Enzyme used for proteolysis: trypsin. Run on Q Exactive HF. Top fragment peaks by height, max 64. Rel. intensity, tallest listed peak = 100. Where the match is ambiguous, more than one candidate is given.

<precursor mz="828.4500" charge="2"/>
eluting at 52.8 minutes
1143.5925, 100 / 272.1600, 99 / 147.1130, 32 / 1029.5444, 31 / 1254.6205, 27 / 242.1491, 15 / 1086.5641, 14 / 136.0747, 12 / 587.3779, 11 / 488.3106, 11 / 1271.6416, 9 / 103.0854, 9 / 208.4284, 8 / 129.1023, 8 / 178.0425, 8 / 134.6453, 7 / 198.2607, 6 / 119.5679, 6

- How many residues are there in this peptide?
  Its length is 16 residues.

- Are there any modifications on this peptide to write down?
  Nope.

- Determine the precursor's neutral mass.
  The expression (m/z − 1.00728) × 2 evaluates to 1654.885 Da.

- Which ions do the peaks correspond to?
  129.1023 is y1-H2O, 147.1130 is y1, 242.1491 is internal LQ, 272.1600 is b3, 488.3106 is y4, 587.3779 is y5, 1029.5444 is y9, 1086.5641 is y10, 1143.5925 is y11, 1254.6205 is y12-NH3, 1271.6416 is y12

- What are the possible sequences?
    TGILQGGPESEVELVK - 0.99

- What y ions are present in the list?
  y1, y4, y5, y9, y10, y11 and y12.

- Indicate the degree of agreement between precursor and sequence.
  The calculated m/z is 828.4462, so the error is +4.6 ppm.

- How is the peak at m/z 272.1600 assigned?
  At m/z 272.1600: b3, corresponding to the first 3 residues (TGI), charge 1+.

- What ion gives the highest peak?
  At m/z 1143.5925: y11, corresponding to the last 11 residues (GGPESEVELVK), charge 1+.